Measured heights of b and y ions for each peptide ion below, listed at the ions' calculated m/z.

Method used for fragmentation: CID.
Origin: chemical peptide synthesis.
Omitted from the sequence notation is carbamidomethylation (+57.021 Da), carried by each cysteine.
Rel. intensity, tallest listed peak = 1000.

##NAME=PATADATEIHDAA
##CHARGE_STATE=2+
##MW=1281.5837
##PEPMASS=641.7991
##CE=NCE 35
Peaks
270.145 / 50 b3
341.182 / 40 b4
413.178 / 140 y4
414.198 / 30 y8++
456.209 / 180 b5
471.712 / 20 y9++
504.243 / 180 b10++
507.230 / 20 y10++
526.262 / 170 y5
527.246 / 90 b6
557.754 / 30 y11++
561.757 / 440 b11++
593.273 / 40 y12++
597.275 / 1000 b12++
628.294 / 50 b7
655.305 / 50 y6
756.352 / 140 y7
757.336 / 130 b8
827.389 / 180 y8
870.420 / 110 b9
942.416 / 160 y9
1007.479 / 50 b10
1013.453 / 100 y10
1114.501 / 190 y11
1122.506 / 10 b11
1185.538 / 40 y12

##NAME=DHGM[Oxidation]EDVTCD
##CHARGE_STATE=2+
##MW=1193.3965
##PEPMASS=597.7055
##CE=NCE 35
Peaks
294.075 / 350 y2
395.123 / 620 y3
400.648 / 30 b7++
451.171 / 90 b8++
457.150 / 20 b4
494.192 / 60 y4
531.187 / 640 b9++
540.192 / 20 y9++
586.193 / 40 b5
609.218 / 30 y5
701.220 / 80 b6
738.261 / 20 y6
800.288 / 1000 b7
901.336 / 660 b8
1061.366 / 30 b9

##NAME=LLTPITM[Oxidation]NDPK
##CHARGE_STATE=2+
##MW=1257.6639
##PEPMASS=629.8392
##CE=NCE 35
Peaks
227.175 / 103 b2
244.166 / 309 y2
328.223 / 235 b3
466.231 / 603 y8++
516.755 / 1000 y9++
538.360 / 29 b5
573.297 / 29 y10++
721.319 / 88 y6
834.403 / 59 y7
931.455 / 824 y8
1015.513 / 265 b9
1032.503 / 235 y9

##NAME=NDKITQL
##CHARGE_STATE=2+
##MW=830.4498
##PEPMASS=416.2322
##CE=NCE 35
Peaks
132.102 / 250 y1
230.077 / 279 b2
260.160 / 221 y2
350.685 / 529 b6++
358.172 / 132 b3
359.211 / 132 y6++
361.208 / 250 y3
471.256 / 279 b4
474.292 / 132 y4
572.304 / 323 b5
602.387 / 412 y5
700.362 / 1000 b6
717.414 / 74 y6

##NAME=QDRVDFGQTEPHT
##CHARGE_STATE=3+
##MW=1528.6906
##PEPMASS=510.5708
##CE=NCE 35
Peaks
257.124 / 62 y2
292.637 / 46 y5++
307.648 / 31 b5++
354.177 / 338 y3
356.667 / 77 y6++
381.182 / 31 b6++
385.177 / 31 y7++
400.194 / 31 b3
409.693 / 123 b7++
458.712 / 123 y8++
473.723 / 338 b8++
483.220 / 123 y4
499.262 / 1000 b4
524.246 / 92 b9++
565.759 / 46 y10++
584.267 / 446 y5
588.768 / 169 b10++
614.289 / 354 b5
643.810 / 15 y11++
701.323 / 46 y12++
705.823 / 46 b12++
712.326 / 62 y6
761.358 / 77 b6
769.348 / 46 y7
818.379 / 62 b7
916.416 / 31 y8
946.438 / 31 b8

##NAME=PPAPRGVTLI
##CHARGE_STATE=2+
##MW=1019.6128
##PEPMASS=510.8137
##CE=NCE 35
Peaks
195.113 / 40 b2
245.186 / 60 y2
266.150 / 50 b3
338.200 / 40 b7++
346.234 / 20 y3
378.242 / 20 y7++
388.724 / 90 b8++
445.302 / 320 y4
462.287 / 1000 y9++
502.324 / 70 y5
519.304 / 20 b5
658.425 / 20 y6
675.394 / 40 b7
755.477 / 240 y7
776.441 / 70 b8
826.515 / 140 y8
889.525 / 100 b9
923.567 / 340 y9

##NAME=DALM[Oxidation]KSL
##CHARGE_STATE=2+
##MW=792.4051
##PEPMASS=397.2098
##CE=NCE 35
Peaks
132.102 / 184 y1
187.071 / 487 b2
219.134 / 158 y2
300.155 / 355 b3
304.178 / 974 y5++
331.663 / 158 b6++
339.696 / 132 y6++
347.229 / 329 y3
447.191 / 211 b4
494.264 / 1000 y4
575.286 / 184 b5
607.348 / 1000 y5
662.318 / 553 b6

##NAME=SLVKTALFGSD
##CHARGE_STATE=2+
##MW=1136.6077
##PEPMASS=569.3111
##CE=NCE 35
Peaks
201.123 / 180 b2
221.077 / 110 y2
278.098 / 240 y3
300.192 / 150 b3
425.167 / 660 y4
428.287 / 70 b4
430.766 / 30 b8++
459.276 / 80 b9++
469.253 / 240 y9++
502.792 / 510 b10++
525.795 / 10 y10++
529.334 / 70 b5
538.251 / 290 y5
600.372 / 260 b6
609.288 / 70 y6
710.336 / 260 y7
713.456 / 1000 b7
838.430 / 410 y8
860.524 / 820 b8
917.545 / 220 b9
937.499 / 600 y9
1004.578 / 40 b10

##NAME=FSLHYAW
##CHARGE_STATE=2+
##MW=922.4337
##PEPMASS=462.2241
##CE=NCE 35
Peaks
205.097 / 450 y1
235.108 / 110 b2
276.134 / 70 y2
360.179 / 20 b6++
439.198 / 260 y3
485.251 / 110 b4
576.257 / 40 y4
648.314 / 90 b5
689.341 / 200 y5
719.351 / 1000 b6
776.373 / 120 y6